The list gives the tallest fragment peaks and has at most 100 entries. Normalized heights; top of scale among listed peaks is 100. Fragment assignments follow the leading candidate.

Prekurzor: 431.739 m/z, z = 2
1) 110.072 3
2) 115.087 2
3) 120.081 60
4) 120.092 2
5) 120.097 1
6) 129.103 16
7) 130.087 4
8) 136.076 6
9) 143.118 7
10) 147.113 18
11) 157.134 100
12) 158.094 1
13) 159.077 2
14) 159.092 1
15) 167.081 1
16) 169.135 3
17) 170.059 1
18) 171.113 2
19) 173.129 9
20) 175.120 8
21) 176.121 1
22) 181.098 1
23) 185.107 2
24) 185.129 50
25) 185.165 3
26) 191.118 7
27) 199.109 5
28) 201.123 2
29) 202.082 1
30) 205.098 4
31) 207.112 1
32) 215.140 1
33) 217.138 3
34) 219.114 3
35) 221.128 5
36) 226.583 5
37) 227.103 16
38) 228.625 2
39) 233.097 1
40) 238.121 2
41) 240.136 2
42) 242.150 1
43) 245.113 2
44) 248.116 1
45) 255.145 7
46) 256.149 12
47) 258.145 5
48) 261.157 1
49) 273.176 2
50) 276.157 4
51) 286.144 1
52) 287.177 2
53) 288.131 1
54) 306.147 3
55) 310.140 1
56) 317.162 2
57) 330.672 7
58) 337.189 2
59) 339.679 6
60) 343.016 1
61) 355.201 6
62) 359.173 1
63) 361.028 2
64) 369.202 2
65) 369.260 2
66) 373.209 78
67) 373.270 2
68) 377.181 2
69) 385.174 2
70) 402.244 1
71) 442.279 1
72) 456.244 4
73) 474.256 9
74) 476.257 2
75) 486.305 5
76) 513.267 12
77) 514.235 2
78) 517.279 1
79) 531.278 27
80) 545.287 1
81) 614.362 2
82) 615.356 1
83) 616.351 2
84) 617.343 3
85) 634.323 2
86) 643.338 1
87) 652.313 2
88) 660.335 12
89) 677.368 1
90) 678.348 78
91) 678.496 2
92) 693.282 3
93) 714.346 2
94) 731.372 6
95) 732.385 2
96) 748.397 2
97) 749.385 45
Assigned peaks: 147.113 y1 +K, 276.157 y2 +E, 373.209 y3 +P, 474.256 y4 +T, 531.278 y5 +G, 678.348 y6 +F, 339.679 y6²⁺, 749.385 y7 +A, 185.129 b2 +LA, 129.103 y1-H2O, 130.087 y1-NH3, 258.145 y2-H2O, 355.201 y3-H2O, 456.244 y4-H2O, 228.625 y4-H2O²⁺, 513.267 y5-H2O, 660.335 y6-H2O, 330.672 y6-H2O²⁺, 731.372 y7-H2O, 157.134 a2, 159.077 GT internal, 171.113 TP-CO internal, 181.098 TP-H2O internal, 191.118 AF-CO internal, 199.109 TP internal, 205.098 FG internal, 219.114 AF internal, 227.103 PE internal, 306.147 FGT internal, 377.181 AFGT internal, 385.174 GTPE internal, 120.081 immonium F
Candidate: LAFGTPEK
Confidence: confident, 99%
Theoretical neutral mass: 861.4596 Da | Intensity explained: 79% | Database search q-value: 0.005 | Neutral mass: 861.463 Da | Cleavage: one end was not made by the enzyme | Residues whose order the peaks leave open: none

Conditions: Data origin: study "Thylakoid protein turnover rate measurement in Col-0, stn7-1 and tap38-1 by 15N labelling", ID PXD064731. Material from Arabidopsis thaliana was analysed. Peptides were generated by digestion with trypsin. The fragmentation method was HCD, and the measurements were made on Orbitrap Exploris 240.